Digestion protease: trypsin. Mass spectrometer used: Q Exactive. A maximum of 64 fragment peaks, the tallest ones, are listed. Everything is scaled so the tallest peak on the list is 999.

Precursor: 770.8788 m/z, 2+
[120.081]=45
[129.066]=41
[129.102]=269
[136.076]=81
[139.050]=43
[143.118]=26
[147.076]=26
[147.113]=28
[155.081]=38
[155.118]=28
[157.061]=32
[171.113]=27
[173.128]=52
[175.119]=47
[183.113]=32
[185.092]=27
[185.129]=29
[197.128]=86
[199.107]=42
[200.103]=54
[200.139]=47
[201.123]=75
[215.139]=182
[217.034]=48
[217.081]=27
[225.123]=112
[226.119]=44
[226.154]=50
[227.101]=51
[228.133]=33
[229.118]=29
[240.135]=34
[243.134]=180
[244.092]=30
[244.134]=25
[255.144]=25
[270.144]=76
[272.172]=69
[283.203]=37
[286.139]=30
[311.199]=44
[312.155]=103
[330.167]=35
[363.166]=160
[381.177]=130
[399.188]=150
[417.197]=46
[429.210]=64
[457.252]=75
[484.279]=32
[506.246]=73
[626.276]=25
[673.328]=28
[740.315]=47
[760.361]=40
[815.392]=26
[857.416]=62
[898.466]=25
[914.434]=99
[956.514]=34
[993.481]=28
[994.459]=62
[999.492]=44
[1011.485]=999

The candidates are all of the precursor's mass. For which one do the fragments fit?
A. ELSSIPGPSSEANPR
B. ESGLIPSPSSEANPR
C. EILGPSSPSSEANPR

ELSSIPGPSSEANPR, candidate A. The counts of b and y ions that match are 13 for A, 8 for B and 8 for C.

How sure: high, 90%
Peaks accounted for:
y10: 1011.485
a2: 215.139
b2: 243.134
b4-H2O: 399.188
b2-H2O: 225.123
b3-H2O: 312.155
y9: 914.434
y4: 457.252
internal-LS: 201.123
y10++: 506.246
y2: 272.172
y8++: 429.210
y10-NH3: 994.459
y8: 857.416
internal-LS-CO: 173.128
y1: 175.119
b4: 417.197
y7: 760.361
internal-PG: 155.081
b3: 330.167
internal-LS-H2O: 183.113
y6: 673.328
y10-H2O: 993.481
internal-PS: 185.092
internal-SE: 217.081
y2-NH3: 255.144